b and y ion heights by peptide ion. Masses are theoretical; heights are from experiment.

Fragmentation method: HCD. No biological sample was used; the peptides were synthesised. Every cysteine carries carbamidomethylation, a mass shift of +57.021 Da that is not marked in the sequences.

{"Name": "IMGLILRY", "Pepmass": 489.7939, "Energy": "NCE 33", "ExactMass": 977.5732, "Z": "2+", "msms": [[182.08, 40, "y(1)"], [245.13, 90, "b(2)"], [302.15, 90, "b(3)"], [338.18, 30, "y(2)"], [415.24, 20, "b(4)"], [451.27, 80, "y(3)"], [564.35, 160, "y(4)"], [677.43, 50, "y(5)"], [734.46, 1000, "y(6)"], [865.50, 410, "y(7)"]]}

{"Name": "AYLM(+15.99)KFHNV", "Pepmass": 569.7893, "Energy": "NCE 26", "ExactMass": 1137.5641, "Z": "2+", "msms": [[118.09, 20, "y(1)"], [232.13, 350, "y(2)"], [235.11, 800, "b(2)"], [348.19, 270, "b(3)"], [369.19, 200, "y(3)"], [396.20, 90, "y(6) 2+"], [452.74, 1000, "y(7) 2+"], [454.23, 160, "b(7) 2+"], [495.23, 130, "b(4)"], [511.25, 750, "b(8) 2+"], [516.26, 210, "y(4)"], [534.27, 400, "y(8) 2+"], [623.32, 30, "b(5)"], [644.35, 360, "y(5)"], [770.39, 140, "b(6)"], [791.39, 600, "y(6)"], [904.47, 780, "y(7)"], [907.45, 330, "b(7)"], [1067.53, 30, "y(8)"]]}

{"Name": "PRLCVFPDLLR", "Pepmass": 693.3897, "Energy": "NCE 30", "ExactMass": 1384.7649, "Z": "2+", "msms": [[175.12, 470, "y(1)"], [254.16, 170, "b(2)"], [288.20, 20, "y(2)"], [401.29, 1000, "y(3)"], [493.25, 60, "b(8) 2+"], [549.79, 50, "b(9) 2+"], [613.37, 100, "y(5)"], [626.34, 50, "b(5)"], [644.86, 70, "y(10) 2+"], [760.44, 110, "y(6)"], [773.41, 140, "b(6)"], [859.50, 70, "y(7)"], [985.49, 960, "b(8)"], [1019.53, 110, "y(8)"], [1098.58, 180, "b(9)"], [1132.62, 260, "y(9)"], [1211.66, 220, "b(10)"]]}

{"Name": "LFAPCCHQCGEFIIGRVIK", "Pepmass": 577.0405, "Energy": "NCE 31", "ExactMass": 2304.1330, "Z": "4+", "msms": [[147.11, 156, "y(1)"], [260.20, 44, "y(2)"], [261.16, 600, "b(2)"], [332.20, 122, "b(3)"], [343.24, 78, "y(6) 2+"], [399.78, 44, "y(7) 2+"], [473.32, 89, "y(8) 2+"], [537.84, 11, "y(9) 2+"], [572.39, 278, "y(5)"], [626.30, 100, "y(15) 3+"], [646.36, 33, "y(11) 2+"], [658.66, 1000, "y(16) 3+"], [680.77, 44, "b(11) 2+"], [682.33, 611, "y(17) 3+"], [682.66, 689, "b(17) 3+"], [685.47, 444, "y(6)"], [710.39, 56, "y(12) 2+"], [720.35, 11, "b(18) 3+"], [731.36, 56, "y(18) 3+"], [778.92, 56, "y(13) 2+"], [798.56, 178, "y(7)"], [858.94, 100, "y(14) 2+"], [938.95, 111, "y(15) 2+"], [945.62, 100, "y(8)"], [987.48, 144, "y(16) 2+"], [1131.69, 33, "y(10)"]]}